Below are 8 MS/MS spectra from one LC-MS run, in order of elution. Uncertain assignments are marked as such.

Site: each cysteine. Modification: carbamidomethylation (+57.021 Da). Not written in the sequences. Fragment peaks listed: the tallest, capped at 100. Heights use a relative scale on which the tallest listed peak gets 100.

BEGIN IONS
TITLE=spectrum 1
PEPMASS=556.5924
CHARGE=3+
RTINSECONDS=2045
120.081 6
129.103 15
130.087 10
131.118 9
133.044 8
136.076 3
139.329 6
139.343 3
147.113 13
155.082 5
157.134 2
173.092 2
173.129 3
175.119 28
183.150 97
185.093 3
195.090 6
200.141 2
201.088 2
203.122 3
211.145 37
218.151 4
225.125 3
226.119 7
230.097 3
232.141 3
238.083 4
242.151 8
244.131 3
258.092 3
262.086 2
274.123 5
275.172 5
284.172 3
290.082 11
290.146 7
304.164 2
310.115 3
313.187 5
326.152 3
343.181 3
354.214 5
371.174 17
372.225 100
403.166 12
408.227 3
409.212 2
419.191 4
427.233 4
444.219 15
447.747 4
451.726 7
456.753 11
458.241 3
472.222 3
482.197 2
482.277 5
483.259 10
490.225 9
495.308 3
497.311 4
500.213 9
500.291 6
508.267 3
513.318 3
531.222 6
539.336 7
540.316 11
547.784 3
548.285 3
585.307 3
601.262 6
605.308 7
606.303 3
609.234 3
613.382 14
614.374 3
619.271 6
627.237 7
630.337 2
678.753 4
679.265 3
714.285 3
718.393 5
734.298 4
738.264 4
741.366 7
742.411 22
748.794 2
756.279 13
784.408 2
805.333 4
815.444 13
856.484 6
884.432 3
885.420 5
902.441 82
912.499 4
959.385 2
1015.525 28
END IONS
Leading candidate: GHDSTEEPPLFSSHK
Probability: 0.90
Calculated monoisotopic mass: 1666.7587 Da
Bonds covered: 10 of 14
Protein: Diamine oxidase [copper-containing] (AOC1, P19801)
Protein's organism: Homo sapiens
Peak labels: 120.081 [imm(F)] | 129.103 [y1-H2O] | 130.087 [y1-NH3] | 147.113 [y1] | 195.090 [b2] | 284.172 [y2] | 310.115 [b3] | 408.227 [y7++] | 447.747 [y8-H2O++] | 456.753 [y8++] | 458.241 [y4] | 605.308 [y5] | 609.234 [b6-H2O] | 627.237 [b6] | 718.393 [y6] | 738.264 [b7-H2O] | 756.279 [b7] | 815.444 [y7] | 912.499 [y8]

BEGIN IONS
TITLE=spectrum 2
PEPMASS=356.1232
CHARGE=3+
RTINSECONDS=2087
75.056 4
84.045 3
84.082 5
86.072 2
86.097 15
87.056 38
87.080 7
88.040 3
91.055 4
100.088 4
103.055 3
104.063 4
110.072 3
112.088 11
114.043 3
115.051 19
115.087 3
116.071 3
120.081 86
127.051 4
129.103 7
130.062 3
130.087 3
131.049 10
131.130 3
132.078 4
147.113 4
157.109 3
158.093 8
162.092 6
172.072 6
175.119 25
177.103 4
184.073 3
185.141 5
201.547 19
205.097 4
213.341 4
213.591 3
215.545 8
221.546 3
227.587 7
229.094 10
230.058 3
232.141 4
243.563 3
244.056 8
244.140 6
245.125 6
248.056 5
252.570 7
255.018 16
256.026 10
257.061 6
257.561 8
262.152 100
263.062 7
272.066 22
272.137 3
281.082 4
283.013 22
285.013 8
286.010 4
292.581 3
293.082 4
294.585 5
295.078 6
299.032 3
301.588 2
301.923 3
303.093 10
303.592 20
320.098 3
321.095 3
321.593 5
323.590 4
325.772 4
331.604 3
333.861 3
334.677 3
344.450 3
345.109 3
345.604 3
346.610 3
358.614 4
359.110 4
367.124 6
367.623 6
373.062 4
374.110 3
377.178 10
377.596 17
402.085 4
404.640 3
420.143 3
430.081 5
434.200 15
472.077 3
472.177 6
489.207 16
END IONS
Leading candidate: GGNFGFGDSR plus an iron(III) ion in place of three protons (+52.911 Da), site not determined
Probability: 0.90
Protein: Heterogeneous nuclear ribonucleoproteins A2/B1 (HNRNPA2B1, P22626)
Protein's organism: Homo sapiens
Peak labels: 87.056 [a2] | 112.088 [imm(R-NH3)] | 115.051 [b2] | 120.081 [imm(F)] | 157.109 [y1-H2O] | 158.093 [y1-NH3] | 175.119 [y1] | 215.545 [y3++] | 229.094 [b3] | 244.056 [y4++] | 244.140 [y2-H2O] | 245.125 [y2-NH3] | 262.152 [y2]

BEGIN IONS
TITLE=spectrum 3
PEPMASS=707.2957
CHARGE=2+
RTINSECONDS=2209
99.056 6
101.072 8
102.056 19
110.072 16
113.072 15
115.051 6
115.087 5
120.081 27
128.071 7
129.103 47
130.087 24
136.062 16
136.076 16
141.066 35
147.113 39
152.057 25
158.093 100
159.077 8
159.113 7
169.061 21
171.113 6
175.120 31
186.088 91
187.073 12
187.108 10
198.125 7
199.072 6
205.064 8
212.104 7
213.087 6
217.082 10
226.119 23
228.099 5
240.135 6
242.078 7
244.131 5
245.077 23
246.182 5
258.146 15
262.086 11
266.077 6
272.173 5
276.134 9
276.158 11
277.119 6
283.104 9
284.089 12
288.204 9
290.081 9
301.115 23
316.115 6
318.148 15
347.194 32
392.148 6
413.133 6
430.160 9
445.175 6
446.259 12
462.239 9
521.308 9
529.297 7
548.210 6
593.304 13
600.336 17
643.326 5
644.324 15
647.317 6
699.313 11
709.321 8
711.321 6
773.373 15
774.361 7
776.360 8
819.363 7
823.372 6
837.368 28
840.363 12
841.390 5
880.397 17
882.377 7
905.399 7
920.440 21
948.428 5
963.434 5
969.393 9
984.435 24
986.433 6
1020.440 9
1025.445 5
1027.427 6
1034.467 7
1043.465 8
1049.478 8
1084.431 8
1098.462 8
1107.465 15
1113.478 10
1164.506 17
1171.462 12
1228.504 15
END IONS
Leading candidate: NADEFEDM(ox)VAEK
Probability: 0.99
Calculated monoisotopic mass: 1412.5766 Da
Bonds covered: 9 of 11
Protein: Large ribosomal subunit protein uL16 (RPL10, P27635)
Protein's organism: Homo sapiens
Termini: one end was not made by the enzyme
Peak labels: 102.056 [imm(E)] | 120.081 [imm(F)] | 129.103 [y1-H2O] | 130.087 [y1-NH3] | 147.113 [y1] | 158.093 [a2] | 169.061 [b2-NH3] | 186.088 [b2] | 258.146 [y2-H2O] | 276.158 [y2] | 283.104 [b3-H2O] | 284.089 [b3-NH3] | 301.115 [b3] | 316.115 [internal ADE] | 318.148 [internal M(ox)VA] | 347.194 [y3] | 392.148 [internal DEF] | 413.133 [b4-NH3] | 430.160 [b4] | 446.259 [y4] | 529.297 [y5-CH4SO] | 593.304 [y5] | 644.324 [y6-CH4SO] | 773.373 [y7-CH4SO] | 819.363 [y7-H2O] | 837.368 [y7] | 920.440 [y8-CH4SO] | 984.435 [y8] | 1049.478 [y9-CH4SO] | 1113.478 [y9] | 1164.506 [y10-CH4SO] | 1228.504 [y10]

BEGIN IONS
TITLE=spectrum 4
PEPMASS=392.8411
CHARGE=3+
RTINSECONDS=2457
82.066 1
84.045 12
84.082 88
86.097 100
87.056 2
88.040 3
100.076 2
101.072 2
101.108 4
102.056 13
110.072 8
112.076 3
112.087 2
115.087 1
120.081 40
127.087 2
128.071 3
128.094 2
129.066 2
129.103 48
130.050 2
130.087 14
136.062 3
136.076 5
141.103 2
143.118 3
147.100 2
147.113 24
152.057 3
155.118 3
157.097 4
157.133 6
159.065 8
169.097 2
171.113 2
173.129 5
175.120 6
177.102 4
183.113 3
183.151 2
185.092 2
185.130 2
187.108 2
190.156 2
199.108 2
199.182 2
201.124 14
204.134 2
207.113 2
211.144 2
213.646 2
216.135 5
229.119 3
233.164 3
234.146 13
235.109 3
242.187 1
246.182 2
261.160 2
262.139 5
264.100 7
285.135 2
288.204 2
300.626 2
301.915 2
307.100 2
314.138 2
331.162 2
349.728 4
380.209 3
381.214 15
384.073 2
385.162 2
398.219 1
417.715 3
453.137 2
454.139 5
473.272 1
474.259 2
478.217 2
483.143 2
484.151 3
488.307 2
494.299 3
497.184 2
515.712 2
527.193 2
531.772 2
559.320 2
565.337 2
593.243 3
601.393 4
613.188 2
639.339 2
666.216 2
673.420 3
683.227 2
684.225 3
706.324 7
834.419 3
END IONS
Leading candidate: KSDVEAIFSK with an iron(III) ion in place of three protons (+52.911 Da) (unlocalised)
Probability: 0.90
Peak labels: 84.045 [imm(E-H2O)] | 84.082 [imm(K-NH3)] | 86.097 [imm(L/I)] | 101.108 [a1] | 102.056 [imm(E)] | 120.081 [imm(F)] | 129.103 [y1-H2O] | 130.087 [y1-NH3] | 147.113 [y1] | 199.108 [b2-NH3] | 216.135 [b2] | 234.146 [y2] | 381.214 [y3] | 384.073 [b3] | 483.143 [b4] | 494.299 [y4] | 515.712 [b9++] | 565.337 [y5] | 683.227 [b6]

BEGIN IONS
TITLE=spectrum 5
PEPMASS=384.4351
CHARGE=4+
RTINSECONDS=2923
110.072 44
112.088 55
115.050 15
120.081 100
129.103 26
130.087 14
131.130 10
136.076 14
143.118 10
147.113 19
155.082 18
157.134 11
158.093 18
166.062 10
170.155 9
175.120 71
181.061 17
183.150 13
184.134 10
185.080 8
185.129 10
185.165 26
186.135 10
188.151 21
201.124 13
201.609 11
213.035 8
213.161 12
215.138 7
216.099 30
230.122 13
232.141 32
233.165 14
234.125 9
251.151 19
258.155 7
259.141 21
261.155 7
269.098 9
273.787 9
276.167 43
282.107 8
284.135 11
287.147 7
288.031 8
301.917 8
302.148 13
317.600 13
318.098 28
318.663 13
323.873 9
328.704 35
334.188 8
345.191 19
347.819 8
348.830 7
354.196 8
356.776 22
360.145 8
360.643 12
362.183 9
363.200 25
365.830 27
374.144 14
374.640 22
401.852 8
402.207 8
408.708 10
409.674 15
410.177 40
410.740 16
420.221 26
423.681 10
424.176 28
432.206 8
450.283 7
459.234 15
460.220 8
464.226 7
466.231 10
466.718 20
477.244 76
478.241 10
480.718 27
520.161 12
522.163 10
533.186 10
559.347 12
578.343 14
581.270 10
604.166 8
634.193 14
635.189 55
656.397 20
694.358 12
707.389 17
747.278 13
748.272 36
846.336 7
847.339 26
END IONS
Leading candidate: no peptide assigned

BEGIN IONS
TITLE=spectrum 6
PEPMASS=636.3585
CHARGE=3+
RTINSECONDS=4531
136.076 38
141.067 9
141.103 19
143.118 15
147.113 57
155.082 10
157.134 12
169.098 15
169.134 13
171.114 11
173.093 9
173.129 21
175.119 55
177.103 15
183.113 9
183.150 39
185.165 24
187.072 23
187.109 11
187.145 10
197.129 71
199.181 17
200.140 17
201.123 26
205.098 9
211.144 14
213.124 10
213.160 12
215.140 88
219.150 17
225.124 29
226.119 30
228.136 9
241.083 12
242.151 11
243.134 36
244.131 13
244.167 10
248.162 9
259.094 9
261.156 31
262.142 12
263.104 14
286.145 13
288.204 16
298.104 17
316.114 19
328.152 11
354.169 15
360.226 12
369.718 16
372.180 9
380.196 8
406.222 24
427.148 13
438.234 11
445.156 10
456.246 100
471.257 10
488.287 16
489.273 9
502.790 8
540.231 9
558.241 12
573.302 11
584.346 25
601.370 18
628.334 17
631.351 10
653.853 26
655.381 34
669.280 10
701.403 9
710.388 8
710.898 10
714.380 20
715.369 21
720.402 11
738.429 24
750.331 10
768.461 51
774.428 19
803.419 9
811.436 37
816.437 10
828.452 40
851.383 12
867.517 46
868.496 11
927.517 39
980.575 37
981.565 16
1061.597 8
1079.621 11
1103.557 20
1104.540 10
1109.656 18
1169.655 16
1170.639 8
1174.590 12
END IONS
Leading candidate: KGLDVDSLVIEHIQVNK
Probability: 0.99
Calculated monoisotopic mass: 1906.0524 Da
Bonds covered: 10 of 16
Protein: Large ribosomal subunit protein uL22 (RPL17, P18621)
Protein's organism: Homo sapiens
Termini: one end was not made by the enzyme
Peak labels: 141.103 [b3-H2O++] | 147.113 [y1] | 169.098 [b2-NH3] | 244.131 [y2-NH3] | 261.156 [y2] | 360.226 [y3] | 369.718 [y6++] | 380.196 [internal IEH] | 471.257 [y4-NH3] | 488.287 [y4] | 584.346 [y5-NH3] | 601.370 [y5] | 628.334 [b6] | 653.853 [b12++] | 701.403 [b13-H2O++] | 710.388 [b13++] | 715.369 [b7] | 738.429 [y6] | 774.428 [b14++] | 828.452 [b8] | 927.517 [b9] | 1079.621 [y9] | 1169.655 [b11]

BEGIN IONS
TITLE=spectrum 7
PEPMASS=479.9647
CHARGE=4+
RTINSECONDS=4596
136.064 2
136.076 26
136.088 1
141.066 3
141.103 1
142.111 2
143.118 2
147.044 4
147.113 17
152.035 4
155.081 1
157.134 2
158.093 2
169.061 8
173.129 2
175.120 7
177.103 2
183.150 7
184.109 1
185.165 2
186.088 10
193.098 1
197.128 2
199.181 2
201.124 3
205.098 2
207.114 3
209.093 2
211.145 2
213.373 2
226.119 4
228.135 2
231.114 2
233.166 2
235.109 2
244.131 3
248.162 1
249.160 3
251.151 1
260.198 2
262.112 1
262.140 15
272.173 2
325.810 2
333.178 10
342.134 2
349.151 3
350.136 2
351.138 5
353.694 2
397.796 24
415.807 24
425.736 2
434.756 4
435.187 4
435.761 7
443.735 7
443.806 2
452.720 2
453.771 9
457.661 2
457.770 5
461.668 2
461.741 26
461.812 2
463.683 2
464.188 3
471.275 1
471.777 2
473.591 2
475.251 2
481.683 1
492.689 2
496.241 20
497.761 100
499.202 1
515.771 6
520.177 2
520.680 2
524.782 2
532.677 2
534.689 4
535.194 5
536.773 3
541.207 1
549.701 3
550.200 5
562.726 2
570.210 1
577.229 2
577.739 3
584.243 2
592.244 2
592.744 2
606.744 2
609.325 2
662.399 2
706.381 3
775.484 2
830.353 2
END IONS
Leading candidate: GQYISPFHDIPIYADK, carrying an iron(III) ion in place of three protons (+52.911 Da) at an undetermined site
Probability: 0.90
Protein: Inorganic pyrophosphatase (PPA1, Q15181)
Protein's organism: Homo sapiens
Peak labels: 136.076 [imm(Y)] | 147.113 [y1] | 158.093 [a2] | 169.061 [b2-NH3] | 186.088 [b2] | 244.131 [y2-H2O] | 262.140 [y2] | 333.178 [y3] | 349.151 [b3] | 350.136 [internal YAD] | 353.694 [y6++] | 496.241 [y4] | 549.701 [b9++] | 609.325 [y5] | 706.381 [y6]

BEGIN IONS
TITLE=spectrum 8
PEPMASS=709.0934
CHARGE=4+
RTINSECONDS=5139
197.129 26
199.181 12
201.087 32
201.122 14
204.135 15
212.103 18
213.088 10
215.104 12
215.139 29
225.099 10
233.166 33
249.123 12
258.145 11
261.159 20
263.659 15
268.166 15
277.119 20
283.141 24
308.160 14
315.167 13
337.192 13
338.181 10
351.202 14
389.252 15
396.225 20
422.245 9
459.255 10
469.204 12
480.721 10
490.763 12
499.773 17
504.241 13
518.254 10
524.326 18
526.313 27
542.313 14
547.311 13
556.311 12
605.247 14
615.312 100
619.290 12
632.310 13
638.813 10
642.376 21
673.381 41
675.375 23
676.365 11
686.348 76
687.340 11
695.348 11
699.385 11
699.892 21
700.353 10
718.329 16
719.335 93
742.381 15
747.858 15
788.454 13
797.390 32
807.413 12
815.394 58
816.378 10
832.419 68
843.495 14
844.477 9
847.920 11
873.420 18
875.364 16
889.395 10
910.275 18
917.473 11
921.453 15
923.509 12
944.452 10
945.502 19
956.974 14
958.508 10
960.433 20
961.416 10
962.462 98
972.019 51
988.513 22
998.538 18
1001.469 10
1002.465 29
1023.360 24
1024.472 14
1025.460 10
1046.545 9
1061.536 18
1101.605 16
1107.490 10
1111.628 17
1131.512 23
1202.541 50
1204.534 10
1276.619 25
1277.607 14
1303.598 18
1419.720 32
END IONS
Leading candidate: GAHN(-nh3)GQGLGNAFLSHISACDGIFHLTR
Probability: 0.35
Not ruled out: GAHNGQ(-nh3)GLGNAFLSHISACDGIFHLTR (0.30); anything else (0.35)
Localization is not certain.
Peak labels (best match): 263.659 [y4++] | 337.192 [y5++] | 389.252 [y3] | 422.245 [y7++] | 480.721 [b11++] | 526.313 [y4] | 605.247 [b7] | 638.813 [y11++] | 673.381 [y5] | 686.348 [y12-H2O++] | 695.348 [y12++] | 718.329 [b8] | 843.495 [y7] | 889.395 [b10] | 958.508 [y8] | 960.433 [b11] | 1024.472 [b21++] | 1107.490 [b12] | 1276.619 [y11]

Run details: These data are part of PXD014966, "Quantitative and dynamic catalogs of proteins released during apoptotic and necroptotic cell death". The sample was obtained from Homo sapiens. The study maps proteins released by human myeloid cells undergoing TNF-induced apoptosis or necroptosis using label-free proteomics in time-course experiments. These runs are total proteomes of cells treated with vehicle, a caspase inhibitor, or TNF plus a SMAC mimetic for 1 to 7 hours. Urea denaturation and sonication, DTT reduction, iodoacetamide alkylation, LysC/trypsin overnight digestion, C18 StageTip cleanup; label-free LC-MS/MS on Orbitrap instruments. Sample details: treatment: vehicle (DMSO); time: 7 h; method: label-free. The digestion used trypsin. Fragmentation method: HCD.